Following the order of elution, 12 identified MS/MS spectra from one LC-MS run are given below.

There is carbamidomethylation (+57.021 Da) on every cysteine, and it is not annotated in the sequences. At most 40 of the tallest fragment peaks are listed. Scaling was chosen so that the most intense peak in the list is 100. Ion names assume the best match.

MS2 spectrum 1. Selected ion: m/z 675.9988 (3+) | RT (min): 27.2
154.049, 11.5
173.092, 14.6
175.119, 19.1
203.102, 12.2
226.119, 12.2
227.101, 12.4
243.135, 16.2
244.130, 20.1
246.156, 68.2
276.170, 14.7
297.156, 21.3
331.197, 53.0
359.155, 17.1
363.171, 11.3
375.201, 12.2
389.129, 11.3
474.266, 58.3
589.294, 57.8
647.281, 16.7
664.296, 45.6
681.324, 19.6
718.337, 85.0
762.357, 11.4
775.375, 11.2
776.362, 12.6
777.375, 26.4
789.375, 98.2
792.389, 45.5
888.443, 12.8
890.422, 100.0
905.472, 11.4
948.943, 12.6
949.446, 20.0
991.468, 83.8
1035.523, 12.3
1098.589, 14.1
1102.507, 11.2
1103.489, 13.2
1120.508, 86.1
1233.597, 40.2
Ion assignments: 175.12 is y1 +R; 246.16 is y2 +A; 375.20 is y3 +E; 474.27 is y4 +V; 589.29 is y5 +D; 718.34 is y6 +E; 789.38 is y7 +A; 890.42 is y8 +T; 991.47 is y9 +T; 1120.51 is y10 +E; 1233.60 is y11 +I; 948.94 is y17^2; 244.13 is b2 +KD; 359.16 is b3 +D; 664.30 is b6 +GTF; 792.39 is b7 +K; 905.47 is b8 +I; 776.36 is b14^2; 1102.51 is y10-H2O; 1103.49 is y10-NH3; 226.12 is b2-H2O; 227.10 is b2-NH3; 888.44 is b8-NH3; 173.09 is internal TA; 203.10 is internal TT; 243.14 is internal IE; 276.17 is internal FK; 389.13 is internal DDGT; 949.45 is y17^2 isotope
ID: KDDGTFKIETTAEDVEAR via the M+1 peak
Confidence in the match: confident
Could also be: n/a
Order taken from the database: G4-F6

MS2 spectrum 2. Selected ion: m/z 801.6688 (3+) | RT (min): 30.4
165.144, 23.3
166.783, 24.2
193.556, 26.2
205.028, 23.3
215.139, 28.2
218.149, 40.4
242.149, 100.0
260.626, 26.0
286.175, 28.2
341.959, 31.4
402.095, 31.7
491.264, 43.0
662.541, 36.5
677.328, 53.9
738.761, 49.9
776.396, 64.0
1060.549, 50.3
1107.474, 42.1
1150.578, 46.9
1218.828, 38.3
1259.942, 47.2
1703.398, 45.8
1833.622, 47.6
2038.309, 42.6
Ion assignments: 218.15 is y2 +AK; 491.26 is y4 +CI; 677.33 is y6 +DA; 776.40 is y7 +V; 242.15 is b2 +IQ
ID: IQVDVM(+15.99)DCTGCGNCVDACIAK via the M+1 peak
Confidence in the match: probable
Could also be: n/a
Order taken from the database: I1-Q2, V3-C14, D16-A17, C18-I19, A20-K21

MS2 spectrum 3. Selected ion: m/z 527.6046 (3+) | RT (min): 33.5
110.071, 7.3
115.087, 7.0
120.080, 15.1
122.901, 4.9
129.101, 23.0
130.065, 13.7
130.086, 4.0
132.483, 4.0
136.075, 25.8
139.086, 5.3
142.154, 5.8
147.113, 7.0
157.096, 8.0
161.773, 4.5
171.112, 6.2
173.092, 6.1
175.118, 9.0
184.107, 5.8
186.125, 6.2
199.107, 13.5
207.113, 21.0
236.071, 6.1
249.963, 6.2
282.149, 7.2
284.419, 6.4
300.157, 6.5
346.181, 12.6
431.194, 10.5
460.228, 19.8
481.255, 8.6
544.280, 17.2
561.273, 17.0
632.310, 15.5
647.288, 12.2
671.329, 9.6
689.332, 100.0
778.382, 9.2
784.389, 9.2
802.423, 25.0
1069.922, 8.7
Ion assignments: 175.12 is y1 +R; 346.18 is y3 +NG; 460.23 is y4 +N; 561.27 is y5 +T; 632.31 is y6 +A; 689.33 is y7 +G; 802.42 is y8 +I; 778.38 is b7; 671.33 is y7-H2O; 647.29 is b6-H2O; 207.11 is a2; 171.11 is internal IG; 173.09 is internal AT; 199.11 is internal PT; 300.16 is internal PTT; 431.19 is internal PTTM; 544.28 is internal PTTML; 136.08 is imm. Y
ID: YAPTTMLIGATNNGR via the M+1 peak
Confidence in the match: confident
Could also be: n/a
Order taken from the database: Y1-L7, N13-G14

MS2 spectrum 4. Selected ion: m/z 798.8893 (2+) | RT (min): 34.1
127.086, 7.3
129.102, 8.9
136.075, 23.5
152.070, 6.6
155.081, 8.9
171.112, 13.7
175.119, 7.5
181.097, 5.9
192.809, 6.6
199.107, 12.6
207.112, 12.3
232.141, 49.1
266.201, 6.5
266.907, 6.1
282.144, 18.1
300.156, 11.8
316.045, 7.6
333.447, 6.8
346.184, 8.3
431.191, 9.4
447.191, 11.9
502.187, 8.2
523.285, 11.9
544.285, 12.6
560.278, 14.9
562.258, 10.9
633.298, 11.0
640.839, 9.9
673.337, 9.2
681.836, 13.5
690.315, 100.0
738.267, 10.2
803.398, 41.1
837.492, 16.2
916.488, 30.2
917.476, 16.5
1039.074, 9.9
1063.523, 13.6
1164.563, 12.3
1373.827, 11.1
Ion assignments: 175.12 is y1 +R; 232.14 is y2 +G; 562.26 is y5 +TNN(+0.98); 633.30 is y6 +A; 690.32 is y7 +G; 803.40 is y8 +I; 916.49 is y9 +L; 1063.52 is y10 +M(+15.99); 1164.56 is y11 +T; 681.84 is y13^2 +PT; 207.11 is a2; 171.11 is internal IG; 181.10 is internal PT-H2O; 199.11 is internal PT; 282.14 is internal PTT-H2O; 300.16 is internal PTT; 447.19 is internal PTTM(+15.99); 560.28 is internal PTTM(+15.99)L; 136.08 is imm. Y
ID: YAPTTM(+15.99)LIGATNN(+0.98)GR
Confidence in the match: probable
Could also be: YAPTTM(+15.99)LIGATN(+0.98)NGR - unlikely
Same sequence; the site is what is uncertain.
Order taken from the database: Y1-A2, P3-T4, T11-N13

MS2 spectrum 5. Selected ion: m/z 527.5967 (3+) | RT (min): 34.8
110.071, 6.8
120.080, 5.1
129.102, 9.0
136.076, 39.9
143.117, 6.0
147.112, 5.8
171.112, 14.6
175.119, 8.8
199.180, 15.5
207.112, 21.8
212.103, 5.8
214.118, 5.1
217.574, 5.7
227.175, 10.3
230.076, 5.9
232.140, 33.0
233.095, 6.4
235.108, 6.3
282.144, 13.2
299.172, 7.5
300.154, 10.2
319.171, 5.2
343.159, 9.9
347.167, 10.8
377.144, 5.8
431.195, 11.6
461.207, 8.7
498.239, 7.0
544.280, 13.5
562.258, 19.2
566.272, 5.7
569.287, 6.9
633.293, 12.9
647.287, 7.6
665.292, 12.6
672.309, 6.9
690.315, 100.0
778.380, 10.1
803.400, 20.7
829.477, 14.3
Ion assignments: 175.12 is y1 +R; 232.14 is y2 +G; 347.17 is y3 +N(+0.98); 461.21 is y4 +N; 562.26 is y5 +T; 633.29 is y6 +A; 690.32 is y7 +G; 803.40 is y8 +I; 235.11 is b2 +YA; 665.29 is b6; 778.38 is b7 +L; 672.31 is y7-H2O; 566.27 is y11-NH3^2; 647.29 is b6-H2O; 207.11 is a2; 143.12 is internal IG-CO; 171.11 is internal IG; 199.18 is internal LI-CO; 227.18 is internal LI; 230.08 is internal NN(+0.98); 233.10 is internal TM; 282.14 is internal PTT-H2O; 300.15 is internal PTT; 431.20 is internal PTTM; 544.28 is internal PTTML; 136.08 is imm. Y
ID: YAPTTMLIGATNN(+0.98)GR
Confidence in the match: confident
Could also be: n/a
Order taken from the database: Y1-A2, P3-M6

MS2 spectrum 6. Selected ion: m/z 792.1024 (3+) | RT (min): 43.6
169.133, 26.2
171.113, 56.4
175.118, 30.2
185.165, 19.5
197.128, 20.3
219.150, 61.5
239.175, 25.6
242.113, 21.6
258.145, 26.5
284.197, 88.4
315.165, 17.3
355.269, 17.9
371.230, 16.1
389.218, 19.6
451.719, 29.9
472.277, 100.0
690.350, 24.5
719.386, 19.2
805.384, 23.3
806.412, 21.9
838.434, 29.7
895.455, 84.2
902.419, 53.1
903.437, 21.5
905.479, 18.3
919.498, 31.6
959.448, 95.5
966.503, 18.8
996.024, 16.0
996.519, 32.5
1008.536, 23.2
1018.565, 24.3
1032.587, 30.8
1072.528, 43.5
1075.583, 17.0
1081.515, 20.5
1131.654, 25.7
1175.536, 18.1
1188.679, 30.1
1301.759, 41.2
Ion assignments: 472.28 is y4; 690.35 is y6 +AM(+15.99); 805.38 is y7 +D; 902.42 is y8 +P; 451.72 is y8^2; 959.45 is y9 +G; 1072.53 is y10 +I; 996.02 is y19^2; 171.11 is b2 +GI; 284.20 is b3 +L; 1075.58 is b11; 1188.68 is b12 +L; 1301.76 is b13 +L; 258.15 is y2-H2O; 838.43 is y8-CH4SO; 1008.54 is y10-CH4SO; 895.46 is y17-NH3^2; 169.13 is internal PV-CO; 197.13 is internal PV; 996.52 is y19^2 isotope
ID: GILVSPTVHGNLLIGPDAM(+15.99)PVEK via the M+1 peak
Confidence in the match: confident
Could also be: n/a
Order taken from the database: G1-I2, S5-N11, A18-M19, P20-K23

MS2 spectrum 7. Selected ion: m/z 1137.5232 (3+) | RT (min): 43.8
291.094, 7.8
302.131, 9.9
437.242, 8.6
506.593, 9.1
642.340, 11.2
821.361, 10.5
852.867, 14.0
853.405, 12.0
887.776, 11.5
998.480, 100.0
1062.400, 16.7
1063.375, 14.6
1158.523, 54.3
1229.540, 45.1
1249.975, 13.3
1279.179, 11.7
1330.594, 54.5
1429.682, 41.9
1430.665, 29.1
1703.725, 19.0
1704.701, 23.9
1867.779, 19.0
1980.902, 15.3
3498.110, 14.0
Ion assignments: 998.48 is y8; 1158.52 is y9 +C; 1229.54 is y10 +A; 1330.59 is y11 +T; 1429.68 is y12 +V; 853.41 is y14^2 +YI; 302.13 is b3 +TAE; 642.34 is b6 +LNI; 1703.73 is b15
ID: TAELNIEAMHAEDYDYIVTACPSCTHQLR via the M+2 peak
Confidence in the match: probable
Could also be: n/a
Order taken from the database: T1-E3, L4-I6, E7-D15, Y16-I17, P22-R29

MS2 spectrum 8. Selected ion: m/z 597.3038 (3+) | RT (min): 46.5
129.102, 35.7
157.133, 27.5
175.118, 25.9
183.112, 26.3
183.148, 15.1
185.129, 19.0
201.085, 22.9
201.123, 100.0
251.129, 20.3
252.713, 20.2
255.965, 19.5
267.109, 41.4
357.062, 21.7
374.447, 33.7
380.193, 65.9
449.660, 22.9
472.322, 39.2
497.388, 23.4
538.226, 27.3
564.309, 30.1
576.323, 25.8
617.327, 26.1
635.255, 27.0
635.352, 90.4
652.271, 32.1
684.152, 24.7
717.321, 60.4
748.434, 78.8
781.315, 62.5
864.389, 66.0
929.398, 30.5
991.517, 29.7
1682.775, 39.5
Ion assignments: 175.12 is y1 +R; 538.23 is y4 +TM(+15.99)D; 652.27 is y5 +N; 781.32 is y6 +E; 267.11 is b2 +EH; 380.19 is b3 +I; 564.31 is b5 +IA; 635.35 is b6 +A; 748.43 is b7 +I; 864.39 is y7-CH4SO; 617.33 is b11-H2O^2; 157.13 is internal IA-CO; 185.13 is internal IA
ID: EHIIAAILFENTM(+15.99)DR via the M+1 peak
Confidence in the match: confident
Could also be: n/a
Order taken from the database: E1-H2, I4-A5, L8-F9, T12-D14

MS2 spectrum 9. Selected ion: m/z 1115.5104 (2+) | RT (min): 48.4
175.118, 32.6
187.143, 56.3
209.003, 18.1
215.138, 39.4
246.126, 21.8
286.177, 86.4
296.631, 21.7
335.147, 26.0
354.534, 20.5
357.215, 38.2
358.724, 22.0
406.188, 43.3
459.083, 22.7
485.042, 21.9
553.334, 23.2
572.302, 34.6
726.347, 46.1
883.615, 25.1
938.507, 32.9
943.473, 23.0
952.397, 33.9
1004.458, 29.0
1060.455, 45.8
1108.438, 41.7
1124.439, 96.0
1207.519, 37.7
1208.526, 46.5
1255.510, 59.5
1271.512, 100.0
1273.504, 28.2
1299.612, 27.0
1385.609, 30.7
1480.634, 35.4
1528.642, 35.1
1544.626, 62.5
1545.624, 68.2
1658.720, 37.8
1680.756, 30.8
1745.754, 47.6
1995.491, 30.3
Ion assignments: 175.12 is y1 +R; 335.15 is y2 +C; 406.19 is y3 +A; 952.40 is y8; 1124.44 is y10 +GD; 1271.51 is y11 +F; 1544.63 is y13 +CI; 215.14 is b2 +TL; 286.18 is b3 +A; 357.22 is b4 +A; 572.30 is b6 +QS; 1207.52 is y11-CH4SO; 1480.63 is y13-CH4SO; 187.14 is a2; 1208.53 is y11-CH4SO isotope; 1545.62 is y13 isotope
ID: TLAAQSLCIFGDQGDVM(+15.99)ACR via the M+1 peak
Confidence in the match: confident
Could also be: n/a
Order taken from the database: T1-L2, Q5-S6, C8-I9, G11-D12, Q13-M17

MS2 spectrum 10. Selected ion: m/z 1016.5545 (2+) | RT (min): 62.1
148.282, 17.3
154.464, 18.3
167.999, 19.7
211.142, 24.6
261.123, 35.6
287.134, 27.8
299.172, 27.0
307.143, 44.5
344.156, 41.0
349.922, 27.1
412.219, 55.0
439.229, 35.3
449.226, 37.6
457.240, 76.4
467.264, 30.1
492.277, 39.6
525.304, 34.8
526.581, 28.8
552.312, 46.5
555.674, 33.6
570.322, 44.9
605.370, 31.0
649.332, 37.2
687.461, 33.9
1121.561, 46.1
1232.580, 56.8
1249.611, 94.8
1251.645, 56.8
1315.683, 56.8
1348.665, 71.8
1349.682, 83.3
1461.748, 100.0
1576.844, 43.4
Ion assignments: 307.14 is y2 +CK; 449.23 is y4 +AA; 649.33 is y6 +SL; 1121.56 is y10; 1249.61 is y11 +Q; 1348.67 is y12 +V; 1461.75 is y13 +L; 457.24 is b5; 570.32 is b6 +L; 1232.58 is y11-NH3; 439.23 is b5-H2O; 552.31 is b6-H2O; 287.13 is internal TNA; 299.17 is internal NAL; 344.16 is internal GTNA
ID: LGTNALLVQETIESLAACK via the M+1 peak
Confidence in the match: probable
Could also be: n/a
Order taken from the database: L1-A5, E10-E13, S14-L15, C18-K19

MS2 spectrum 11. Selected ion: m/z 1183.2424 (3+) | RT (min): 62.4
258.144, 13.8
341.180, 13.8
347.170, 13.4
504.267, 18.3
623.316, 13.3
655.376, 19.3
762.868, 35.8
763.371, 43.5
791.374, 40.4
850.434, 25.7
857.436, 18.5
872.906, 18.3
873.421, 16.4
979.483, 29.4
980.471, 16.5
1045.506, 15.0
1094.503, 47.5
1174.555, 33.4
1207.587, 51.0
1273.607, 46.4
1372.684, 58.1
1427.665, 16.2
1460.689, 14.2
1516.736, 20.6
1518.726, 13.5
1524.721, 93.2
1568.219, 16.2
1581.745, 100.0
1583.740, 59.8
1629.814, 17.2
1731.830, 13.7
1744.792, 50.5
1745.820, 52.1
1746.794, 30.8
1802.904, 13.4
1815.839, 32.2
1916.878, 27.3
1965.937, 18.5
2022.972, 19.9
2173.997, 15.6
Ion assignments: 504.27 is y4; 850.43 is y7 +SMK; 979.48 is y8 +E; 1094.50 is y9 +D; 1207.59 is y10 +I; 1427.67 is y12 +GY; 1524.72 is y13 +P; 762.87 is y13^2; 1581.75 is y14 +G; 791.37 is y14^2; 1744.79 is y15 +Y; 872.91 is y15^2; 1815.84 is y16 +A; 1916.88 is y17 +T; 2174.00 is y20 +SGL; 655.38 is b7; 1045.51 is b10 +CET; 1174.56 is b11 +E; 1273.61 is b12 +V; 1372.68 is b13 +V; 1516.74 is b15 +SG; 1629.81 is b16 +L; 258.14 is y2-H2O; 857.44 is b17-NH3^2; 763.37 is y13^2 isotope
ID: AKGGVLECETEVVSGLTAYGPGYIDESMKDLEK via the M+2 peak
Confidence in the match: confident
Could also be: n/a
Order taken from the database: A1-E7, C8-T10, S14-G15, G22-Y23, S27-K29, D30-K33

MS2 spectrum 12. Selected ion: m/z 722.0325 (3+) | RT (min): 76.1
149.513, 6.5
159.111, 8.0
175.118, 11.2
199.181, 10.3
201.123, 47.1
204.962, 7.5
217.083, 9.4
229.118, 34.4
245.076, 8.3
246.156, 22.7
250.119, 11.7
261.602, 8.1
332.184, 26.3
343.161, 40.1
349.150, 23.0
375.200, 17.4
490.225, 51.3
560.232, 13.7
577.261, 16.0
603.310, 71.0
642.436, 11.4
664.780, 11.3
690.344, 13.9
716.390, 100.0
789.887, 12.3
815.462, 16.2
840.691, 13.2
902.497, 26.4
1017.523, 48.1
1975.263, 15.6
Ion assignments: 175.12 is y1 +R; 246.16 is y2 +A; 375.20 is y3 +E; 490.23 is y4 +D; 603.31 is y5 +I; 716.39 is y6 +L; 815.46 is y7 +V; 902.50 is y8 +S; 1017.52 is y9 +D; 229.12 is b2 +DL; 343.16 is b3 +N; 577.26 is b5 +YA; 690.34 is b6 +I; 560.23 is b5-NH3; 201.12 is a2; 217.08 is internal DE-CO; 245.08 is internal DE; 349.15 is internal NYA
ID: DLNYAIIDEVDSVLIDEAR via the M+1 peak
Confidence in the match: confident
Could also be: n/a
Order taken from the database: D1-L2, Y4-A5, I7-V10

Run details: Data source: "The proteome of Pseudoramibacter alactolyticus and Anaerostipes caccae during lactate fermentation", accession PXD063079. Species in the dataset: Anaerostipes caccae and Pseudoramibacter alactolyticus. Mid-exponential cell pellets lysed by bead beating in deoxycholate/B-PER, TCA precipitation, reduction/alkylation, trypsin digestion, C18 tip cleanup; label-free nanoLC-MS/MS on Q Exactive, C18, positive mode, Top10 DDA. Sample conditions: material: cells; time: mid-exponential phase. Proteolysis was carried out with trypsin. How were the spectra acquired? On Q Exactive, using HCD.